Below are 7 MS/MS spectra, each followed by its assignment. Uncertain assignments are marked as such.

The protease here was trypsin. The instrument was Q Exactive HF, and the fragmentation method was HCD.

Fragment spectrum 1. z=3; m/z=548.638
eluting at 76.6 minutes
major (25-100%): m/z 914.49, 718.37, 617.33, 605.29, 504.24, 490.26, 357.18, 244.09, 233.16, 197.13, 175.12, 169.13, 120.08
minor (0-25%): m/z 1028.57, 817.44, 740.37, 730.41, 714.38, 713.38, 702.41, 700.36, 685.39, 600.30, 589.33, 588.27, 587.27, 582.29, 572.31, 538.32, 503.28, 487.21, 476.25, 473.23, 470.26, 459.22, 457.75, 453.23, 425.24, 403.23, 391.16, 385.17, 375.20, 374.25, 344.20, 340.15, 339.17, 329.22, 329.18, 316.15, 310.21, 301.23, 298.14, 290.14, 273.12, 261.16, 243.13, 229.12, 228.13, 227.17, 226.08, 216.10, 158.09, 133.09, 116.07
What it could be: {"FINELLPVIDSLDR": "99%"}
Elemental formula: C75H122N18O23; Matched intensity: 90%; Neutral mass: 1642.892 Da
Assigned peaks:
120.08,imm. F
158.09,y1-NH3
169.13,internal-PV-CO
175.12,y1
197.13,internal-PV
216.10,internal-NE-CO
226.08,internal-NE-H2O
227.17,internal-LL
228.13,internal-IN
229.12,internal-ID
233.16,a2
243.13,internal-EL
244.09,internal-NE
261.16,b2
273.12,y2-NH3
290.14,y2
298.14,internal-IDS-H2O
310.21,internal-LPV
316.15,internal-IDS
339.17,internal-INE-H2O
357.18,internal-INE
375.20,b3
403.23,y3
425.24,internal-PVID
457.75,y8^2
470.26,internal-INEL
473.23,y4-NH3
476.25,a4
487.21,b4-NH3
490.26,y4
504.24,b4
587.27,y5-H2O
588.27,y5-NH3
589.33,a5
600.30,b5-NH3
605.29,y5
617.33,b5
700.36,y6-H2O
702.41,a6
713.38,b6-NH3
718.37,y6
730.41,b6
817.44,y7
914.49,y8

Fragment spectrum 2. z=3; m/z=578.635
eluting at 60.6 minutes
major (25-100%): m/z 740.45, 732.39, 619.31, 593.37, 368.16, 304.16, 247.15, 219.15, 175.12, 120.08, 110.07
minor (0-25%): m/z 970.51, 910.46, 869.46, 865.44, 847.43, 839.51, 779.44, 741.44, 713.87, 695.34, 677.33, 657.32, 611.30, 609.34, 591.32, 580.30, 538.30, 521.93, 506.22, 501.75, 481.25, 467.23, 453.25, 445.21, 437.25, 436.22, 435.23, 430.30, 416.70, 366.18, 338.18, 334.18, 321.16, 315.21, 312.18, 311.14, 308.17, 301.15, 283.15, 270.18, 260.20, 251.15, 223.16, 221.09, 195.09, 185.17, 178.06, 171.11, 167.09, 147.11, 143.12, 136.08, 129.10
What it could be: {"IGHLDEVTHIISDER": "99%"}
Elemental formula: C74H120N22O26; Matched intensity: 40%; Neutral mass: 1732.883 Da
Assigned peaks:
110.07,imm. H
143.12,a2
171.11,b2
175.12,y1
301.15,y5-H2O^2
304.16,y2
308.17,b3
338.18,internal-VTH
366.18,internal-HLD
435.23,y7^2
467.23,internal-EVTH
501.75,b9^2
506.22,y4
521.93,y13^3
619.31,y5
657.32,y11^2
713.87,y12^2
732.39,y6
847.43,b8-H2O
865.44,b8
869.46,y7
970.51,y8

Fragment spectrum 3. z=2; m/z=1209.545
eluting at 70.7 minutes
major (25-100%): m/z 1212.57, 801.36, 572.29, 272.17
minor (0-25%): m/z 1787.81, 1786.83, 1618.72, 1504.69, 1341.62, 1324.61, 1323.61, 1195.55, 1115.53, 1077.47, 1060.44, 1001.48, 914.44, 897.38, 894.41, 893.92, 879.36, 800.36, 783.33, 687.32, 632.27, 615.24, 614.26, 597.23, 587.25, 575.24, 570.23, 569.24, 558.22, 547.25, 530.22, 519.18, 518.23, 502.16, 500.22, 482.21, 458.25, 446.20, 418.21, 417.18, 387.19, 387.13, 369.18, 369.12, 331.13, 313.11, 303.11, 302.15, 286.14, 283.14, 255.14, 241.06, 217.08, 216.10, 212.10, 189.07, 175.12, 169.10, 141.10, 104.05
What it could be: {"MGIDTNPANYEPNSINDNWPR": "99%"}
Elemental formula: C103H152N30O36S; Matched intensity: 82%; Neutral mass: 2417.075 Da
Assigned peaks:
104.05,imm. M
141.10,internal-PA-CO
169.10,internal-PA
175.12,y1
189.07,b2
212.10,internal-NP
216.10,internal-TN
217.08,internal-DT
255.14,y2-NH3
272.17,y2
283.14,internal-NPA
286.14,internal-GID
302.15,b3
313.11,internal-DTN-H2O
331.13,internal-DTN
387.19,internal-GIDT
417.18,b4
446.20,internal-PANY
458.25,y3
500.22,b5-H2O
518.23,b5
572.29,y4
575.24,internal-PANYE
614.26,b6-H2O
615.24,b6-NH3
632.27,b6
687.32,y5
783.33,b8-NH3
800.36,b8
801.36,y6
893.92,y15^2
894.41,y15^2 iso1
897.38,b9-NH3
1001.48,y8
1060.44,b10-NH3
1077.47,b10
1115.53,y9
1195.55,y10-NH3
1212.57,y10
1323.61,y11-H2O
1324.61,y11-H2O iso1
1341.62,y11
1504.69,y12
1618.72,y13
1786.83,y15

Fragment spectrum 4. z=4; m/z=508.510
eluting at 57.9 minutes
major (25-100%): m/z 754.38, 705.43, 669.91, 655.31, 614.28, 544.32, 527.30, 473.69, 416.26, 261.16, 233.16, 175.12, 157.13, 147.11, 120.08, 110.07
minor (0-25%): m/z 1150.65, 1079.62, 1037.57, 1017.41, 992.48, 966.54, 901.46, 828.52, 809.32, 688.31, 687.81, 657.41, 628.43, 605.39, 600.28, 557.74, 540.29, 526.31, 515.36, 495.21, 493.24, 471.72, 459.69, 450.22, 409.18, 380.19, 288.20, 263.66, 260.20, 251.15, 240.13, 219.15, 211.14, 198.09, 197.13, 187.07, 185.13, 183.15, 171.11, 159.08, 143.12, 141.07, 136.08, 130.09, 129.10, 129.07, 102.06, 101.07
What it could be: {"AEDHNNQHAPLFLQQLR": "99%"}
Elemental formula: C88H135N29O27; Matched intensity: 36%; Neutral mass: 2030.011 Da
Assigned peaks:
101.07,imm. Q
102.06,imm. E
110.07,imm. H
120.08,imm. F
175.12,y1
288.20,y2
416.26,y3
473.69,b8^2
526.31,y4-H2O
527.30,y4-NH3
544.32,y4
557.74,b10^2
614.28,b11^2
687.81,b12^2
688.31,b12^2 iso1
809.32,b7
1017.41,b9

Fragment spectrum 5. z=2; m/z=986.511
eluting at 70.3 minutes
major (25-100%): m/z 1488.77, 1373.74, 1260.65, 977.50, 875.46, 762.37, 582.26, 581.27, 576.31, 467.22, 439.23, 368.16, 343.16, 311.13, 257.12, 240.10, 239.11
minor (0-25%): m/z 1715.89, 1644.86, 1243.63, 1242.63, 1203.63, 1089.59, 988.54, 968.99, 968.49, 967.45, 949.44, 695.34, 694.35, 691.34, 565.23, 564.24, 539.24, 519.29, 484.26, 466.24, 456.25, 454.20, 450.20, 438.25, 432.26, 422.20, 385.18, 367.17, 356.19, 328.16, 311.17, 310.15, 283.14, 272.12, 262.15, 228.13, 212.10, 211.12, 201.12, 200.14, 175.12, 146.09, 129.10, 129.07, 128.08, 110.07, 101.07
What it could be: {"QQAGVDIGNTIIADGSGLSR": "70%", "QQAGVDLGNTIIADGSGLSR": "30%"}
Neutral mass: 1971.007 Da
Assigned peaks for the first candidate:
101.07,a1
129.07,internal-AG
175.12,y1
201.12,internal-LS
228.13,internal-AGV
239.11,b2-H2O
240.10,b2-NH3
257.12,b2
262.15,y2
272.12,internal-GVD
310.15,b3-H2O
311.13,b3-NH3
328.16,b3
343.16,internal-AGVD
356.19,internal-QAGV
367.17,b4-H2O
368.16,b4-NH3
385.18,b4
432.26,y4
466.24,b5-H2O
467.22,b5-NH3
484.26,b5
519.29,y5
576.31,y6
581.27,b6-H2O
582.26,b6-NH3
691.34,y7
694.35,b7-H2O
695.34,b7-NH3
762.37,y8
875.46,y9
967.45,b10-NH3
977.50,precursor-H2O^2
988.54,y10
1089.59,y11
1203.63,y12
1242.63,y13-H2O
1243.63,y13-NH3
1260.65,y13
1373.74,y14
1488.77,y15
1644.86,y17
1715.89,y18

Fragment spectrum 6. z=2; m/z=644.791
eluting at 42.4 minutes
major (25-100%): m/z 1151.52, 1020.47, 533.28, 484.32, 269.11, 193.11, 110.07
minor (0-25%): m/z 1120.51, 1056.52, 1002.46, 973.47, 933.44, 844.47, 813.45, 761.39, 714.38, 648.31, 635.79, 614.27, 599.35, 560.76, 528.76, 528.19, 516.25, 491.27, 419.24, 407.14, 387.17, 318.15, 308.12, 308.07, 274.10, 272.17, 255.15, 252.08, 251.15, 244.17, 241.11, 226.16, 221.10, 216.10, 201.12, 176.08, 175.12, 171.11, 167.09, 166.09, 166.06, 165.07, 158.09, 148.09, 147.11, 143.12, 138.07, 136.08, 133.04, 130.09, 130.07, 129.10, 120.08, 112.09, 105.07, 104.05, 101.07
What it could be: {"HMSGDIDNFPR": "99%"}
Elemental formula: C54H81N17O18S; Matched intensity: 50%; Neutral mass: 1287.567 Da
Assigned peaks:
104.05,imm. M
110.07,imm. H
112.09,imm. R-NH3
120.08,imm. F
158.09,y1-NH3
175.12,y1
241.11,a2
255.15,y2-NH3
269.11,b2
272.17,y2
419.24,y3
516.25,y4-NH3
528.19,b5
533.28,y4
635.79,precursor-H2O^2
648.31,y5
761.39,y6
933.44,y8
1002.46,y9-H2O
1020.47,y9
1151.52,y10

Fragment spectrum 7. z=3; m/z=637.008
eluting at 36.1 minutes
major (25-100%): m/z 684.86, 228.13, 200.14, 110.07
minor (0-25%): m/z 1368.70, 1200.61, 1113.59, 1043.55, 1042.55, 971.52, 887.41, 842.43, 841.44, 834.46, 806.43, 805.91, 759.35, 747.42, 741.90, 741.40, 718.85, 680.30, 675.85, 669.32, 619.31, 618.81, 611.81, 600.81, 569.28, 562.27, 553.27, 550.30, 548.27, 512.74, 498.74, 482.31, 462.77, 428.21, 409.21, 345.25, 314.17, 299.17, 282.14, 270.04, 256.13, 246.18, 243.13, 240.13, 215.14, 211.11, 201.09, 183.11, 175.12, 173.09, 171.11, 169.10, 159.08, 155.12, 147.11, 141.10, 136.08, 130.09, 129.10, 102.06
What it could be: {"NLAELPASAAHSHQHVVK": "99%"}
Elemental formula: C83H133N27O25; Matched intensity: 74%; Neutral mass: 1908.002 Da
Assigned peaks:
102.06,imm. E
110.07,imm. H
129.10,y1-H2O
130.09,y1-NH3
141.10,internal-PA-CO
147.11,y1
159.08,internal-AS
169.10,internal-PA
173.09,internal-AE-CO
200.14,a2
201.09,internal-AE
211.11,b2-NH3
215.14,internal-EL-CO
228.13,b2
243.13,internal-EL
246.18,y2
256.13,internal-PAS
282.14,b3-NH3
299.17,b3
314.17,internal-LAE
345.25,y3
428.21,b4
482.31,y4
600.81,y11^2
675.85,y13-H2O^2
684.86,y13^2
741.40,y14^2
741.90,y14^2 iso1
747.42,y6
805.91,y15^2
834.46,y7
841.44,y16^2
971.52,y8
1042.55,y9
1043.55,y9 iso1
1113.59,y10
1200.61,y11
1368.70,y13